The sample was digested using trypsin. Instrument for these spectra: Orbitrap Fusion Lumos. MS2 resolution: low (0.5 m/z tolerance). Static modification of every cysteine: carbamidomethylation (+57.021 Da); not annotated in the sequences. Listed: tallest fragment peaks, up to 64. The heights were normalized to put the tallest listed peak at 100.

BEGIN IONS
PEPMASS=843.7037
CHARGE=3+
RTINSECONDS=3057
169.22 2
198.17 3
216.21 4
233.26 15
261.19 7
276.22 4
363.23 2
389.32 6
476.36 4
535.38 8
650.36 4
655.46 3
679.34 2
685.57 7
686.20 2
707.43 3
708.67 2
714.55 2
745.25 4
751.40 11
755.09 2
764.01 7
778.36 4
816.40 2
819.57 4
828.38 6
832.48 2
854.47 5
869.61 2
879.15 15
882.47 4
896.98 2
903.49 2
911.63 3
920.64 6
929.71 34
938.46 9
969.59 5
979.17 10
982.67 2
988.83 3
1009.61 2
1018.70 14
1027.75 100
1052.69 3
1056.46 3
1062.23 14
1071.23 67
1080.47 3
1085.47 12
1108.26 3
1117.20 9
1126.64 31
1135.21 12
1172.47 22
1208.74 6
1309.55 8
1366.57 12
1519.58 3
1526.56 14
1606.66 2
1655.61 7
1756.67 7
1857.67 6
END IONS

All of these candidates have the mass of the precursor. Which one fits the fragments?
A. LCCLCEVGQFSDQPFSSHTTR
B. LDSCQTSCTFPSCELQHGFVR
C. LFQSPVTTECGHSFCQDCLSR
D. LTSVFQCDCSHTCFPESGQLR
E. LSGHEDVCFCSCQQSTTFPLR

Option C: LFQSPVTTECGHSFCQDCLSR.

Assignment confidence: 99%
Fragment assignments: 233.26 is a2 | 261.19 is b2 | 389.32 is b3 | 476.36 is b4 | 535.38 is y4 | 650.36 is y5 | 679.34 is b12^2+ | 751.40 is y19-NH3^3+ or y19-H2O^3+ | 764.01 is y12^2+ | 778.36 is y6 | 828.38 is y13^2+ | 879.15 is y14^2+ | 929.71 is y15^2+ | 938.46 is y7 | 979.17 is y16^2+ | 1018.70 is y17-H2O^2+ | 1027.75 is y17^2+ | 1062.23 is y18-H2O^2+ | 1071.23 is y18^2+ | 1085.47 is y8 | 1135.21 is y19^2+ | 1172.47 is y9 | 1208.74 is y20^2+ | 1309.55 is y10 | 1366.57 is y11 | 1526.56 is y12 | 1655.61 is y13 | 1756.67 is y14 | 1857.67 is y15